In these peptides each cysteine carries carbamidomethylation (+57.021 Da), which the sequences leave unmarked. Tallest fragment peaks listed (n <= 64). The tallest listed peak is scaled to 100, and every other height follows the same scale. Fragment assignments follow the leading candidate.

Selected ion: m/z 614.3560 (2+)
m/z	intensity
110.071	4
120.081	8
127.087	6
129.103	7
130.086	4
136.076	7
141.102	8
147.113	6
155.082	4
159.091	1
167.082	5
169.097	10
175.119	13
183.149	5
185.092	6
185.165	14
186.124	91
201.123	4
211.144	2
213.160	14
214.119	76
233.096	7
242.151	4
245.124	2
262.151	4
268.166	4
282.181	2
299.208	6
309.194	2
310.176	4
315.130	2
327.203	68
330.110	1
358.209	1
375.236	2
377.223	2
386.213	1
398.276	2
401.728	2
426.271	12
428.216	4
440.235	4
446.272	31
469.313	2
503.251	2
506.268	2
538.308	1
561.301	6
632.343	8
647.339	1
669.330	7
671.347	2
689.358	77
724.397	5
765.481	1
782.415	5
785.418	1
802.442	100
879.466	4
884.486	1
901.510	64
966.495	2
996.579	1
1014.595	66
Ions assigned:
- y8, 802.442
- a2, 186.124
- y7, 689.358
- b2, 214.119
- b3, 327.203
- y10, 1014.595
- y9, 901.510
- y4, 446.272
- int(VL), 213.160
- int(VL-CO), 185.165
- y1, 175.119
- b4, 426.271
- y6, 632.343
- y5, 561.301
- a3, 299.208
- int(LS), 201.123
- int(IGA), 242.151
- b3-NH3, 310.176
- y2, 262.151
- b3-H2O, 309.194
- int(GADA), 315.130
- y7-H2O, 671.347
- y2-NH3, 245.124
- y8^2+, 401.728
- y3, 375.236
- a4, 398.276
- y9-NH3, 884.486
- y8-NH3, 785.418
- y10-H2O, 996.579
- y3-NH3, 358.209
Peptide: NVLVIGADALSR (confidence 99%)
Mods: none
Precursor error: -0.7 ppm
Share of listed intensity explained: 83%
Bonds covered: 10 of 11
Probable second peptide in the scan: EMSPLYEMVK, charge 2, m/z 613.79; its peaks: y1 147.113, y3 377.223, y4 506.268, y5 669.330, y6 782.415, y7 879.466, y8 966.495

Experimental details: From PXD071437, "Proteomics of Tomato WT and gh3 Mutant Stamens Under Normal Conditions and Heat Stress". Species of origin: Solanum lycopersicum. Experimental condition: strain: Micro-Tom; material: stamens from 10 mm floral buds. The peptides result from digestion with trypsin. Spectrometer: Q Exactive.